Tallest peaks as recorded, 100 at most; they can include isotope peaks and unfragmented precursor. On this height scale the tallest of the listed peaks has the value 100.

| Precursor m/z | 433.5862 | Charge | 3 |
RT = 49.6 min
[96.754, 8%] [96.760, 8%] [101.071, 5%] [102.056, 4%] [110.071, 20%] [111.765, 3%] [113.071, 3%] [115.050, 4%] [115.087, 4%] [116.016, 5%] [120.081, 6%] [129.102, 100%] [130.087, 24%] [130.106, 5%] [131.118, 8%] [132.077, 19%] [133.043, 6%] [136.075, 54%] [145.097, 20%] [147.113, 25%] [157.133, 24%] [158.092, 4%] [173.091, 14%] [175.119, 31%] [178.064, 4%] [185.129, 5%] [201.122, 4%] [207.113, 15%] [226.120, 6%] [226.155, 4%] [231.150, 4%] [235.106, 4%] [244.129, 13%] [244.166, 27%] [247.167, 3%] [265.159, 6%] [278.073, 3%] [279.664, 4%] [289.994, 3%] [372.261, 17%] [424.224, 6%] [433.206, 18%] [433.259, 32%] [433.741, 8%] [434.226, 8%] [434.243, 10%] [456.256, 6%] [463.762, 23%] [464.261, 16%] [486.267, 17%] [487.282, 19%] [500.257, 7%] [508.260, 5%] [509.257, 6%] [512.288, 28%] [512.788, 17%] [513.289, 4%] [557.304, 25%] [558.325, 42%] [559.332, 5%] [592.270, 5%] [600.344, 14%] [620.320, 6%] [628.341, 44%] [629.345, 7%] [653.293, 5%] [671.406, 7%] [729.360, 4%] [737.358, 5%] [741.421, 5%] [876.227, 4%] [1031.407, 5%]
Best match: LRTDAALADKPK (confidence 99%)
Modified residues: none; Elemental formula: C56H99N17O18; Theoretical neutral mass: 1297.7354 Da; Error: +1.1 ppm; Bonds covered: 8 of 11; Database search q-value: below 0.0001; Source protein: PH domain-containing protein (TRIADDRAFT_23934, B3RUJ9); Location: 339-350; Precursor neutral mass: 1297.737 Da
Fragment annotation: y1-H2O+ (129.102) | y1-NH3+ (130.087) | y1-H2O+ 13C (130.106) | y1+ (147.113) | y2-H2O+ (226.155) | y2+ (244.166) | y5++ (279.664) | y3+ (372.261) | b4+ (486.267) | y4+ (487.282) | b5+ (557.304) | y5+ (558.325) | y5+ 13C (559.332) | a6+ (600.344) | b6+ (628.341) | b6+ 13C (629.345) | y6+ (671.406) | b7+ (741.421)

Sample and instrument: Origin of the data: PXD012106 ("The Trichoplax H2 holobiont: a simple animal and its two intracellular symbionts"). Taxonomy: Trichoplax sp. H2. Experimental condition: material: whole animals. Protease for the digest: trypsin. Data were collected with HCD fragmentation on Q Exactive.